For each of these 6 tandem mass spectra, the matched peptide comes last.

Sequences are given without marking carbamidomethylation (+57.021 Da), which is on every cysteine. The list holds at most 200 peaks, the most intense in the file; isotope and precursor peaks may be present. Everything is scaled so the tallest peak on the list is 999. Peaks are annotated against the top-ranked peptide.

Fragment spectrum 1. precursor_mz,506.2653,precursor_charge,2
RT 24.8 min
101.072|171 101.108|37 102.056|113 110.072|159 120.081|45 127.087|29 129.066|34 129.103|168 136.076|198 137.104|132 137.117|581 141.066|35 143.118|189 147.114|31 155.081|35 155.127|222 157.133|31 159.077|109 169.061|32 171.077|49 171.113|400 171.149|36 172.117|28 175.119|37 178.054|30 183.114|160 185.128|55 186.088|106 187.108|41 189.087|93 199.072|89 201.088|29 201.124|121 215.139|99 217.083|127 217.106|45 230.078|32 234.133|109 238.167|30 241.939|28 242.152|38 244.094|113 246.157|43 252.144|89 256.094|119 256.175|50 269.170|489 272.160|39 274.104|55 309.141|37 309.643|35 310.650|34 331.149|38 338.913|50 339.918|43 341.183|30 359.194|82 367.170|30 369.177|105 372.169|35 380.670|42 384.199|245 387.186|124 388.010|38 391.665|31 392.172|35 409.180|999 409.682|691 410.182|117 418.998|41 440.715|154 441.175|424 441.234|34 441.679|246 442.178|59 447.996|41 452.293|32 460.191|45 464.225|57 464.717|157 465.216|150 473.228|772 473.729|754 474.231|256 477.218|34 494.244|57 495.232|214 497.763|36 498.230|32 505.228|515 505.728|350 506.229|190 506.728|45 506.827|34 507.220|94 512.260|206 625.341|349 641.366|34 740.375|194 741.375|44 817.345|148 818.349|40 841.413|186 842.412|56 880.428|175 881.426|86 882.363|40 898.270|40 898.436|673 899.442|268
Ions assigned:
101.072  Imm-Q
137.117  y1-H2O
143.118  a2
155.127  y1
171.113  b2
172.117  b2 13C
252.144  y2-NH3
256.094  internal-GTD-H2O
269.170  y2
272.160  b3
274.104  internal-GTD
359.194  a4
367.170  y3-NH3
369.177  b4-H2O
384.199  y3
387.186  b4
440.715  y8-H2O^2+
494.244  y4-H2O
495.232  y4-NH3
512.260  y4
625.341  y5
740.375  y6
741.375  y6 13C
841.413  y7
842.412  y7 13C
880.428  y8-H2O
881.426  y8-H2O 13C
898.436  y8
899.442  y8 13C
Rank 1: IGTDIQDNK[Label:13C(6)15N(2)]
Match confidence: confident
Other possibilities: none
Precursor error: +3.6 ppm

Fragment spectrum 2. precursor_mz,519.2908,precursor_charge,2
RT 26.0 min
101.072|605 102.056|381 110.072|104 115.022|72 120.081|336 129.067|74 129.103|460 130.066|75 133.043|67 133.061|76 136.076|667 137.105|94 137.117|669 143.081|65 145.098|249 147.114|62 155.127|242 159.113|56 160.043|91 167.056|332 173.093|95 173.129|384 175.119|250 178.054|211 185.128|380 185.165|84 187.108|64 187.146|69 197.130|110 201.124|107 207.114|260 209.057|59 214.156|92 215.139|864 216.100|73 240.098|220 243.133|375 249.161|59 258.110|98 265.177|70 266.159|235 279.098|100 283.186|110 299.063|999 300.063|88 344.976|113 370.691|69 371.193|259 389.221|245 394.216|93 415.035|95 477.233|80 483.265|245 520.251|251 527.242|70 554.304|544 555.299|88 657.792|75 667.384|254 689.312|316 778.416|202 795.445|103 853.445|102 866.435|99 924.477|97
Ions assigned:
101.072  Imm-Q
102.056  Imm-E
137.117  y1-H2O
155.127  y1
215.139  a2
243.133  b2
265.177  y2-H2O
266.159  y2-NH3
283.186  y2
371.193  b3
389.221  y7-H2O^2+
394.216  y3-H2O
483.265  y4
554.304  y5
667.384  y6
778.416  y7-NH3
795.445  y7
866.435  b8-NH3
924.477  y8
Rank 1: LEQIAAEQK[Label:13C(6)15N(2)]
Match confidence: confident
Other possibilities: none
Precursor error: +2.5 ppm

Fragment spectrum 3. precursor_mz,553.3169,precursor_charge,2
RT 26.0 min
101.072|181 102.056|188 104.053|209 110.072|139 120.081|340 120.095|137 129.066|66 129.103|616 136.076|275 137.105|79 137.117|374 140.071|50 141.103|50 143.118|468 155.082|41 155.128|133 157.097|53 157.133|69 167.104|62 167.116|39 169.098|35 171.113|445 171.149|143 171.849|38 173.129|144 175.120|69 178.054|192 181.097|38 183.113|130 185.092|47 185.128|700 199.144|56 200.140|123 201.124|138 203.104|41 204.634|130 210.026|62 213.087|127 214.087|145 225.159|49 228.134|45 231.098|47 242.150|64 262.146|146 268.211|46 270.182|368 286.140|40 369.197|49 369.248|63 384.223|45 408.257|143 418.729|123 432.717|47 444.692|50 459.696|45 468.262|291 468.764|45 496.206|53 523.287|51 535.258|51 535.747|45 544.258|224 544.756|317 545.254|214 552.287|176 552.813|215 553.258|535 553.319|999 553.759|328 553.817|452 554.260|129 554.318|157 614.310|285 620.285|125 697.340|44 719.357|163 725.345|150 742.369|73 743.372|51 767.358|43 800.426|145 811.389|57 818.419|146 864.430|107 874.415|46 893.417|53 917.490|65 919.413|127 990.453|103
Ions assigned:
143.118  a2
167.116  y1-H2O
171.113  b2
185.128  y1
242.150  y2
270.182  b3
369.197  y6^2+
369.248  b4
408.257  y3
418.729  y7^2+
468.262  y8^2+
468.764  y8^2+ 13C
523.287  y4
553.319  p^2+
553.817  p^2+ 13C
554.318  p^2+ 13C2
Rank 1: AVVVVDDR[Label:13C(6)15N(4)]GR[Label:13C(6)15N(4)]
Match confidence: confident
Other possibilities: none
Precursor error: +3.4 ppm

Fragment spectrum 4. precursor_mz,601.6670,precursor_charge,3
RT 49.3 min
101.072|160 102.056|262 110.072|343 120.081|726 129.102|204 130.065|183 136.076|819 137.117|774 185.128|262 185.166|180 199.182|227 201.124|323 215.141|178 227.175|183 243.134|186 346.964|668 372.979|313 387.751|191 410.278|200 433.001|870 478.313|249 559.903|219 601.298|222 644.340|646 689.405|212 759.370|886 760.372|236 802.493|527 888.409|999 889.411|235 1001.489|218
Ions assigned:
102.056  Imm-E
185.128  y1
201.124  a2
478.313  b4
644.340  y5
689.405  b7
759.370  y6
760.372  y6 13C
802.493  b8
888.409  y7
889.411  y7 13C
1001.489  y8
Rank 1: VEK[Label:13C(6)15N(2)]IPGGIIEDSCVLR[Label:13C(6)15N(4)]
Match confidence: probable
Other possibilities: none
Precursor error: +3.6 ppm

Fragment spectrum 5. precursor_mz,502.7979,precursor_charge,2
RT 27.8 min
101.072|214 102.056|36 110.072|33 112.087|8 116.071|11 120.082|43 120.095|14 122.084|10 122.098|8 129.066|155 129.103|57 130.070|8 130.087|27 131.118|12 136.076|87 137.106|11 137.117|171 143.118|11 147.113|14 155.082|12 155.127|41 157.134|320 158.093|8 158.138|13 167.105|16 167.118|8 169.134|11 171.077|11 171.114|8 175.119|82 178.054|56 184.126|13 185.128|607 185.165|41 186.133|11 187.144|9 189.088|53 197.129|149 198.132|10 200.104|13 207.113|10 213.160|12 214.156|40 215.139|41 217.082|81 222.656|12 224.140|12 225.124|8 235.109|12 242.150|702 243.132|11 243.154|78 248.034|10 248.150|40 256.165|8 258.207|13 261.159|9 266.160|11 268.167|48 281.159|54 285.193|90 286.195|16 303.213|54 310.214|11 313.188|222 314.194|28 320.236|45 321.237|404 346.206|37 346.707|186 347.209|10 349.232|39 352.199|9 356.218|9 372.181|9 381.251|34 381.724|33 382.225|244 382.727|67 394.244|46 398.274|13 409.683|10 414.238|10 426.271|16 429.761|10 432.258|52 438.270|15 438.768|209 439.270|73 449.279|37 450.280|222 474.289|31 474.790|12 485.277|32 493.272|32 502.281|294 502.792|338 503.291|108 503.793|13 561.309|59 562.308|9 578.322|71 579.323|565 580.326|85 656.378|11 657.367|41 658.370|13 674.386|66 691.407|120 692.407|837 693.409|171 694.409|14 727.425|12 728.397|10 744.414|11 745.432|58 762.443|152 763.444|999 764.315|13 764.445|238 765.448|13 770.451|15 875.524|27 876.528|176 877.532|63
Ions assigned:
101.072  a2
102.056  Imm-E
129.066  b2
130.070  b2 13C
167.118  y1-H2O
185.128  y1
186.133  y1 13C
214.156  a3
224.140  b3-H2O
242.150  b3
243.154  b3 13C
248.150  internal-EK[Label:13C(6)15N(2)]-H2O
256.165  internal-ALA
266.160  internal-EK[Label:13C(6)15N(2)]
281.159  y4-H2O^2+
285.193  a4
286.195  a4 13C
313.188  b4
314.194  b4 13C
321.237  y2
346.707  y5^2+
347.209  y5^2+ 13C
382.225  y6^2+
382.727  y6^2+ 13C
398.274  a5
426.271  b5
429.761  y7-H2O^2+
438.768  y7^2+
439.270  y7^2+ 13C
450.280  y3
474.289  y8^2+
474.790  y8^2+ 13C
561.309  y4-H2O
562.308  y4-H2O 13C
579.323  y4
580.326  y4 13C
692.407  y5
693.409  y5 13C
694.409  y5 13C2
745.432  y6-H2O
763.444  y6
764.445  y6 13C
765.448  y6 13C2
876.528  y7
877.532  y7 13C
Rank 1: GALALEEK[Label:13C(6)15N(2)]R[Label:13C(6)15N(4)]
Match confidence: confident
Other possibilities: none
Precursor error: +3.1 ppm

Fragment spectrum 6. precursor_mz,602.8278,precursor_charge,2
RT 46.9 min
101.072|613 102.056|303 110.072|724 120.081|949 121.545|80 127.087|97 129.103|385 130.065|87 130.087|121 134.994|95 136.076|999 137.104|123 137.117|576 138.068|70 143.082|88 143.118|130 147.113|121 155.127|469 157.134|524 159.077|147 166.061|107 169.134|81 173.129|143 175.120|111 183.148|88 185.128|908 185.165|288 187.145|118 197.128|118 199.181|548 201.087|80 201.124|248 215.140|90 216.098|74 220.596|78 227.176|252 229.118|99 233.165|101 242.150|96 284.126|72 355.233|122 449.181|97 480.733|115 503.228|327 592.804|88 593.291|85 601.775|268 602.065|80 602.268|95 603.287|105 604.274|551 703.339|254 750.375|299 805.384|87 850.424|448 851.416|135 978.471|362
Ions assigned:
101.072  Imm-Q
120.081  Imm-F
185.128  y1
199.181  a2
227.176  b2
355.233  b3
480.733  y8-H2O^2+
503.228  y4
703.339  y6
850.424  y7
978.471  y8
Rank 1: LLQFVTGTCR[Label:13C(6)15N(4)]
Match confidence: probable
Other possibilities: none
Precursor error: +8.4 ppm

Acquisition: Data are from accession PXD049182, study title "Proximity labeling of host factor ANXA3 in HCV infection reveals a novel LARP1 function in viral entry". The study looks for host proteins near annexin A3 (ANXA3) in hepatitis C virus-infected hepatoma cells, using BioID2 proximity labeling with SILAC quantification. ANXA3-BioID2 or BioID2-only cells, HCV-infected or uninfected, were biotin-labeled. Sample details: organism: Homo sapiens; hepatitis C virus; strain: Huh7.5; material: cell lysate streptavidin pull-down; extract: biotinylated proteins, streptavidin enrichment, in-gel trypsin digest. Proteolysis: trypsin. Setup: Q Exactive, HCD.